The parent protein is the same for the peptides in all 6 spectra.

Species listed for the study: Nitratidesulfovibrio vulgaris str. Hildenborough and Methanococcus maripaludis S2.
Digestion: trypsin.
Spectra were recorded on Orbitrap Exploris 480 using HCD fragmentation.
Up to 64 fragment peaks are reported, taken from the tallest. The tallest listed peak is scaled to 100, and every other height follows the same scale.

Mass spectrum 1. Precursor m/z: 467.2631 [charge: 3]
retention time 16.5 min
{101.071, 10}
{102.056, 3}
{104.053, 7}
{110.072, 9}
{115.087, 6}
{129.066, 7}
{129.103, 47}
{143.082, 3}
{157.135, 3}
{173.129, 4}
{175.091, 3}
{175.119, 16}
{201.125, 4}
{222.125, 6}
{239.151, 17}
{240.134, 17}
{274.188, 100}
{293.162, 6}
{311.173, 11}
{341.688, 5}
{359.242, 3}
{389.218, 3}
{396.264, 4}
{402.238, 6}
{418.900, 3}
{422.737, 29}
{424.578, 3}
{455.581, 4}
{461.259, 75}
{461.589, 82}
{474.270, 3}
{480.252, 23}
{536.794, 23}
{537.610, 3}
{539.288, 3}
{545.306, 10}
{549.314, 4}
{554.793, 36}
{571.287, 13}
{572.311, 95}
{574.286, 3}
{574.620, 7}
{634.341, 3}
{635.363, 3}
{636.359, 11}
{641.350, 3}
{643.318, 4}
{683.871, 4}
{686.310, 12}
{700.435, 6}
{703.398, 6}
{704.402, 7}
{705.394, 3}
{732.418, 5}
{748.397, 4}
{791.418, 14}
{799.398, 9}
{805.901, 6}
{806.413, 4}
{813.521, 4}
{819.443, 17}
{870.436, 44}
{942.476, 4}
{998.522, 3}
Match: QKALDAIRDDVR
Certainty: 0.99
Assignments: 101.071 (a1), 175.119 (y1), 239.151 (b2-18), 240.134 (b2-17), 274.188 (y2), 311.173 (b3-17), 389.218 (y3), 422.737 (y7(2+)), 424.578 (y11(3+)), 461.259 (prec-18(3+)), 461.589 (prec-17(3+)), 480.252 (y8(2+)), 536.794 (y9(2+)), 539.288 (b5-17), 554.793 (b10-18(2+)), 572.311 (y10(2+)), 636.359 (y11(2+)), 643.318 (y5-17), 942.476 (y8-17)

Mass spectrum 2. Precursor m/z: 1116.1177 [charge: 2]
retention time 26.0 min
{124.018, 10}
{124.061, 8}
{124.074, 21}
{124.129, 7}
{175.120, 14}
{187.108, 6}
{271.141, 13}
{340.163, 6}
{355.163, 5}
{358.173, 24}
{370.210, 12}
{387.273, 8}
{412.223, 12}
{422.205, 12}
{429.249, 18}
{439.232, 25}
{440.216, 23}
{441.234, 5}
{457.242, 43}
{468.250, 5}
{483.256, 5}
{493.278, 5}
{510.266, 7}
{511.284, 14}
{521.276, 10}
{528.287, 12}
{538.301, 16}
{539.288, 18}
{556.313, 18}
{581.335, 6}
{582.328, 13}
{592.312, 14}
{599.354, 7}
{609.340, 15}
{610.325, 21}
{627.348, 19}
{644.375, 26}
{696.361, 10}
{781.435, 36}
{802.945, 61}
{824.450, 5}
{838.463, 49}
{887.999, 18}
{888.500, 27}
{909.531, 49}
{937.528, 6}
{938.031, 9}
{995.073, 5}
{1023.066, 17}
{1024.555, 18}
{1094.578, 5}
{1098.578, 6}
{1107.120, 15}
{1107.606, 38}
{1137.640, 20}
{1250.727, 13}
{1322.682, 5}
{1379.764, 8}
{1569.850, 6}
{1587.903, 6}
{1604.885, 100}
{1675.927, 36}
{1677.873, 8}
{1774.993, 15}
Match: SVGNVVAPQEIIDKHGAEVLR
Certainty: 0.99
Assignments: 175.120 (y1), 187.108 (b2), 271.141 (VGN internal), 340.163 (b4-18), 355.163 (PQE internal), 358.173 (b4), 370.210 (VGNV internal), 387.273 (y3), 429.249 (a5), 439.232 (b5-18), 440.216 (b5-17), 457.242 (b5), 468.250 (PQEI internal), 538.301 (b6-18), 539.288 (b6-17), 556.313 (b6), 581.335 (PQEII internal), 599.354 (a7), 609.340 (b7-18), 610.325 (b7-17), 627.348 (b7), 644.375 (y6), 696.361 (PQEIID internal), 781.435 (y7), 802.945 (y14(2+)), 838.463 (y15(2+)), 887.999 (y16(2+)), 888.500 (y16(2+) isotope), 909.531 (y8), 937.528 (y17(2+)), 938.031 (y17(2+) isotope), 1023.066 (y19(2+)), 1024.555 (y9), 1107.120 (prec-18(2+)), 1107.606 (prec-17(2+)), 1137.640 (y10), 1250.727 (y11), 1379.764 (y12), 1569.850 (b15-18), 1604.885 (y14), 1675.927 (y15), 1774.993 (y16)

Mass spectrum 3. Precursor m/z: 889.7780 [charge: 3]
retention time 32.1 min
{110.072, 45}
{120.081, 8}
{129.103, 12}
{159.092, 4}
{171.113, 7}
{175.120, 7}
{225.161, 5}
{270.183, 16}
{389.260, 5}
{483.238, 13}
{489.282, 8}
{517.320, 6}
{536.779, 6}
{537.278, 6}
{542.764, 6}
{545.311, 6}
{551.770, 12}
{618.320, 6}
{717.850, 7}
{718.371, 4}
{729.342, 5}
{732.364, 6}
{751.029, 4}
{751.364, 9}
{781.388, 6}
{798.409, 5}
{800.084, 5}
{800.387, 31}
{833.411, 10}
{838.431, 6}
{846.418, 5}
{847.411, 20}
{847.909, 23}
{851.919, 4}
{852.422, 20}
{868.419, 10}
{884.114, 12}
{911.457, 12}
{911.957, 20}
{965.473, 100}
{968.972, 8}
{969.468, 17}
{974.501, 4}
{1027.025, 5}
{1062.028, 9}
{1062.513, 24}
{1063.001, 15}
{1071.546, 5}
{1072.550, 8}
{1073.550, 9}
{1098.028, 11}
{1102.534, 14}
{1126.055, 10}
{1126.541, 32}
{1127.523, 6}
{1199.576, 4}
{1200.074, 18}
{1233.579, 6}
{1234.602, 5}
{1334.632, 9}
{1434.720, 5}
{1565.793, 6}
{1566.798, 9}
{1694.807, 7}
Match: LGVFGAWDKPYVTMHPSYEAATAR
Certainty: 0.99
Assignments: 110.072 (imm. H), 120.081 (imm. F), 159.092 (imm. W), 171.113 (b2), 175.120 (y1), 270.183 (b3), 483.238 (y9(2+)), 489.282 (y5), 542.764 (y10-18(2+)), 545.311 (b6), 551.770 (y10(2+)), 618.320 (y6), 729.342 (PYVTMH internal), 781.388 (y7), 846.418 (b8), 847.411 (y15(2+)), 847.909 (y15(2+) isotope), 851.919 (b15(2+)), 868.419 (y8), 884.114 (prec-17(3+)), 911.457 (y16(2+)), 911.957 (y16(2+) isotope), 965.473 (y9), 968.972 (y17(2+)), 969.468 (y17(2+) isotope), 974.501 (b9), 1102.534 (y10), 1126.055 (y20(2+)), 1199.576 (y21(2+)), 1233.579 (y11), 1334.632 (y12), 1565.793 (b14), 1566.798 (b14 isotope)

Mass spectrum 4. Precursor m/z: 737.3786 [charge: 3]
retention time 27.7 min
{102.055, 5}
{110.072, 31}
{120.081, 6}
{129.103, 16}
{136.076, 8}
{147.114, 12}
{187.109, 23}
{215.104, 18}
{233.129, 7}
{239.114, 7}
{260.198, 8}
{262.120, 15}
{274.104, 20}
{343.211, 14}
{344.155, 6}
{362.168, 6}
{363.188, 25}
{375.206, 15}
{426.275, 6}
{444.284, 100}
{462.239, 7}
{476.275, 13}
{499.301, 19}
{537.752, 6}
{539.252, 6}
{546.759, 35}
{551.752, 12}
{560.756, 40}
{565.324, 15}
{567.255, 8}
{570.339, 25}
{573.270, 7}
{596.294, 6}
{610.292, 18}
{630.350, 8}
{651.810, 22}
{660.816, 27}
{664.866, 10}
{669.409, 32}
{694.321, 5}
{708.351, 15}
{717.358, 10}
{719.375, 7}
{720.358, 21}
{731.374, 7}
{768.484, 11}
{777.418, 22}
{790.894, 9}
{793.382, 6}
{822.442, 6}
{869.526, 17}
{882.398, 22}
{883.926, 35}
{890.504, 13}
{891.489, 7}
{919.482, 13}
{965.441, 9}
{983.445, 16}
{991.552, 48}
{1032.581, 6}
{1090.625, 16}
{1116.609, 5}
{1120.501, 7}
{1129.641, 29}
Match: SGEVGHSLDTHVTLFADPSLK
Certainty: 0.99
Assignments: 102.055 (imm. E), 110.072 (imm. H), 120.081 (imm. F), 129.103 (y1-18), 147.114 (y1), 239.114 (TH internal), 260.198 (y2), 274.104 (b3), 426.275 (y4-18), 444.284 (y4), 551.752 (b11-18(2+)), 560.756 (b11(2+)), 567.255 (b6), 610.292 (b12(2+)), 630.350 (y6), 651.810 (b13-18(2+)), 660.816 (b13(2+)), 664.866 (y12(2+)), 708.351 (b14-18(2+)), 717.358 (b14(2+)), 731.374 (prec-18(3+)), 777.418 (y7), 790.894 (b15(2+)), 822.442 (y15(2+)), 882.398 (b9), 883.926 (b17(2+)), 890.504 (y8), 919.482 (y17(2+)), 965.441 (b10-18), 983.445 (b10), 991.552 (y9), 1090.625 (y10), 1120.501 (b11)

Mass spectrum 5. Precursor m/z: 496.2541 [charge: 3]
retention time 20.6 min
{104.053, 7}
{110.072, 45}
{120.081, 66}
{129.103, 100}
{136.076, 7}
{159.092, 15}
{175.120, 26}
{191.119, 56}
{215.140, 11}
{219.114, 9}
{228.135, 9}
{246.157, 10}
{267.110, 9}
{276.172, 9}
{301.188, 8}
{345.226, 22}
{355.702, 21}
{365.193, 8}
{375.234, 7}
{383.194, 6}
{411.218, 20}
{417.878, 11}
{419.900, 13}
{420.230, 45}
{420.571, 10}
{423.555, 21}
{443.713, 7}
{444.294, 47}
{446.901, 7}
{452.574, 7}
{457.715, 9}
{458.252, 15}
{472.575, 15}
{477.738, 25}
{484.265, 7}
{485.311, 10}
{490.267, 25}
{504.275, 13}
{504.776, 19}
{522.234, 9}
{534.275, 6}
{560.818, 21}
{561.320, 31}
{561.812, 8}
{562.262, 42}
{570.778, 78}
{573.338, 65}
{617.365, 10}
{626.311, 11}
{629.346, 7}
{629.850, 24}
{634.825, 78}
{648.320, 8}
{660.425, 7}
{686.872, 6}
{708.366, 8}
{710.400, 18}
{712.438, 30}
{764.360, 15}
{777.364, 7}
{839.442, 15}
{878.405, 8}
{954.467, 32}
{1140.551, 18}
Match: AFKWDEHEVVAR
Certainty: 0.99
Assignments: 110.072 (imm. H), 120.081 (imm. F), 159.092 (imm. W), 175.120 (y1), 191.119 (a2), 219.114 (b2), 246.157 (y2), 267.110 (EH internal), 276.172 (FK internal), 345.226 (y3), 355.702 (y6(2+)), 411.218 (y7-18(2+)), 420.230 (y7(2+)), 423.555 (y10(3+)), 444.294 (y4), 457.715 (b7(2+)), 472.575 (y11(3+)), 477.738 (y8(2+)), 522.234 (b8(2+)), 562.262 (y9-17(2+)), 570.778 (y9(2+)), 573.338 (y5), 626.311 (y10-17(2+)), 634.825 (y10(2+)), 648.320 (b5), 708.366 (y11(2+)), 710.400 (y6), 777.364 (b6), 839.442 (y7), 954.467 (y8), 1140.551 (y9)
Probably co-isolated: PKHVVVIGAVALGPK, charge 3, m/z 495.65; its peaks: 301.188 (y3), 485.311 (y5), 660.425 (b6), 712.438 (y8)

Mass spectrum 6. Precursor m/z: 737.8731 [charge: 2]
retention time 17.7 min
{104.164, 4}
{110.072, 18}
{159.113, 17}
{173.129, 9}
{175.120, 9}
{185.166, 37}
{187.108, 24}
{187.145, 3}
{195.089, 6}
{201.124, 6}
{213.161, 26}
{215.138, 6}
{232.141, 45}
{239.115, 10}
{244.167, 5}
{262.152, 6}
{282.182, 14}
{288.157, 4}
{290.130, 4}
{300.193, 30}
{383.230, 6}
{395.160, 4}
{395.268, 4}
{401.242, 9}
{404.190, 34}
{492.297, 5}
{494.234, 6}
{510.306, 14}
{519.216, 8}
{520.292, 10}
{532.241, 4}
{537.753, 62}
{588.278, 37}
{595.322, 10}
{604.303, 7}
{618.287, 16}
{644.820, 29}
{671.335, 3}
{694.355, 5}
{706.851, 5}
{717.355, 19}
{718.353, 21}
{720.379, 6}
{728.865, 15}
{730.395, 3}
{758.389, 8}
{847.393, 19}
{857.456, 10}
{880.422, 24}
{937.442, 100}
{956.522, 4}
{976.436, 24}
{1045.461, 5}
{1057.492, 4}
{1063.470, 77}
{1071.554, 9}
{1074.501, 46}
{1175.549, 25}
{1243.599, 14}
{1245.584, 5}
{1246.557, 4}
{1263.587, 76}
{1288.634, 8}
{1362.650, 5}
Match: SVLTHGYVVDGDGR
Certainty: 0.99
Assignments: 110.072 (imm. H), 159.113 (a2), 175.120 (y1), 187.108 (b2), 187.145 (LT-28 internal), 195.089 (HG internal), 215.138 (LT internal), 232.141 (y2), 239.115 (TH internal), 282.182 (b3-18), 300.193 (b3), 383.230 (b4-18), 401.242 (b4), 404.190 (y4), 519.216 (y5), 520.292 (b5-18), 537.753 (y10(2+)), 588.278 (y11(2+)), 595.322 (b6), 618.287 (y6), 644.820 (y12(2+)), 694.355 (y13(2+)), 717.355 (y7), 728.865 (prec-18(2+)), 730.395 (a7), 758.389 (b7), 857.456 (b8), 880.422 (y8), 937.442 (y9), 956.522 (b9), 1071.554 (b10), 1074.501 (y10), 1175.549 (y11), 1243.599 (b12), 1288.634 (y12)
Probably co-isolated: IVSLSEENSDQVR, charge 2, m/z 738.37; its peaks: 213.161 (b2), 604.303 (y5), 718.353 (y6), 847.393 (y7), 976.436 (y8), 1063.470 (y9), 1263.587 (y11), 1362.650 (y12)

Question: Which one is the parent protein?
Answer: Isoleucine--tRNA ligase (ileS, Q72AR5, Nitratidesulfovibrio vulgaris).

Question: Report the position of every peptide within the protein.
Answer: LGVFGAWDKPYVTMHPSYEAATAR (144-167), AFKWDEHEVVAR (282-293), QKALDAIRDDVR (429-440), SVLTHGYVVDGDGR (593-606), SVGNVVAPQEIIDKHGAEVLR (611-631), SGEVGHSLDTHVTLFADPSLK (834-854).

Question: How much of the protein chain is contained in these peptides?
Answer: The covered part amounts to 104 of 938 residues (11%).